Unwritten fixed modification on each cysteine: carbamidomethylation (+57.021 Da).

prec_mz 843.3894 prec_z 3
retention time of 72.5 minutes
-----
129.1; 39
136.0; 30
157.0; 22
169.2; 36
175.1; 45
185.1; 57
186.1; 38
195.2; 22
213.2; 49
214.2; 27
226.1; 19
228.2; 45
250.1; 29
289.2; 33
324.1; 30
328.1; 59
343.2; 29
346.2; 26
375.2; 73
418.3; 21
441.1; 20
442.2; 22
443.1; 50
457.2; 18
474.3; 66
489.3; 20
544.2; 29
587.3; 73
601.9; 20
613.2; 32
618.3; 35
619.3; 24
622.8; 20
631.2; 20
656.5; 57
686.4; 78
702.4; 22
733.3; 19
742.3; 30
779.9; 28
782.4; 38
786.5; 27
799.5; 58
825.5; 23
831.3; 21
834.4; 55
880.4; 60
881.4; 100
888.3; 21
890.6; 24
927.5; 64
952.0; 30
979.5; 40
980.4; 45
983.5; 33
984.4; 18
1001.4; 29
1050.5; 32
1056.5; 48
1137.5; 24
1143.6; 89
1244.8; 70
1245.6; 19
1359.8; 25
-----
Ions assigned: y1-H2O = 157.0; y1 = 175.1; b2 = 195.2; y2 = 289.2; b3 = 324.1; y3 = 418.3; b8++ or y7++ = 441.1; y4 = 489.3; y5 = 618.3; y6 = 733.3; b7 = 782.4; y7 = 880.4; b8 = 881.4; y8 = 979.5; y9 = 1050.5; y10 = 1137.5
Top candidate: GHEITDEVIDGPQSAVFDEAENR (near certain, 99%)
Modified residues: none; Theoretical neutral mass: 2527.1463 Da; Intensity explained: 23%; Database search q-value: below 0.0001; Source protein: Ornithine carbamoyltransferase (argF, A0QYS8); Location: 270-292; Taxon: Mycolicibacterium smegmatis; Order not fixed by the main ion series: G1-H2, I4-E7, I9-Q13

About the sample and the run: The sample was prepared from Mycolicibacterium smegmatis. Sample details: material: whole cells; medium: Middlebrook 7H9; time: mid-exponential phase (OD600 0.8); genotype: nagA deletion mutant. Enzyme used for proteolysis: trypsin. MS instrument: Orbitrap Fusion. Fragments were measured at unit resolution, so match them within 0.5 m/z.